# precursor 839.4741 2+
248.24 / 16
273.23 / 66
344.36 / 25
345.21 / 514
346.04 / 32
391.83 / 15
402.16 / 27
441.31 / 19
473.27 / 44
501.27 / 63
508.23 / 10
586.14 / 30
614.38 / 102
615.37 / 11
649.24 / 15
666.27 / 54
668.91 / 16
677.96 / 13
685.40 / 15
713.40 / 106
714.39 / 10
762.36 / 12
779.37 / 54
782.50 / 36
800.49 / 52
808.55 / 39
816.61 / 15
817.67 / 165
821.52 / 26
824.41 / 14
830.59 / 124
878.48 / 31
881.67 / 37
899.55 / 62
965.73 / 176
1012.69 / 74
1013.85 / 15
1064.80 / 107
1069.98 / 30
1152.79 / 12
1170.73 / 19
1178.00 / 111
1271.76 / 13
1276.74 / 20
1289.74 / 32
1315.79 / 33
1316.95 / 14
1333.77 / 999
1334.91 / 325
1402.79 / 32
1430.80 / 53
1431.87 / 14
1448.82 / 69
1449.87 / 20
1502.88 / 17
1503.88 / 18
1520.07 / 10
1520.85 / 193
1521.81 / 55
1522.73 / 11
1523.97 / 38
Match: (tmt)-N(deam)GVLVSVLGTTTMR (near certain)
Modifications: a TMT 6/10/11-plex tag on the N-terminus and deamidation on N1
Molecular formula: C69[13C]4H129N18[15N]O23S
Calculated monoisotopic mass: 1676.9334 Da
Backbone bonds with an ion: 11 of 13
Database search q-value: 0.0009
Taxon: Homo sapiens
Observed mass: 1676.934 Da
Order taken from the database: G9-T10, T12-M13
Peak identities:
b1: 345.21
b2: 402.16
a3: 473.27
b3: 501.27
y4: 508.23
b4: 614.38
b4 isotope: 615.37
y6: 666.27
b5: 713.40
b5 isotope: 714.39
y7: 779.37
b6-H2O: 782.50
b6: 800.49
prec-H2O 2+: 830.59
y8: 878.48
b7-H2O: 881.67
b7: 899.55
y9: 965.73
b8: 1012.69
b8 isotope: 1013.85
y10: 1064.80
b10: 1170.73
b11: 1271.76
y13-H2O: 1315.79
y13-H2O isotope: 1316.95
y13: 1333.77
y13 isotope: 1334.91
b13: 1503.88

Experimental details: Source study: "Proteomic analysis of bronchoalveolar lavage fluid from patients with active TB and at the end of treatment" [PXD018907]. The sample material stems from Homo sapiens. Exploratory study of the host proteome in bronchoalveolar lavage fluid supernatant from tuberculosis patients, comparing active pretreatment TB cases with clinically cured patients at the end of standard 6-month therapy (one of whom later relapsed). All ten patient samples were multiplexed in a single TMT 10-plex set and fractionated into 10 fractions before LC-MS. Conditions of this sample: material: bronchoalveolar lavage fluid supernatant; mixed groups: active TB pretreatment and end of treatment in one TMT set; extract: albumin and IgG depleted, C18 StageTip fractionated peptides; fraction: fraction 8. Enzymatic digestion was performed using trypsin. Peptides were fragmented with CID and the spectra were recorded on Orbitrap Fusion Lumos. Fragment m/z values are accurate only to about 0.5.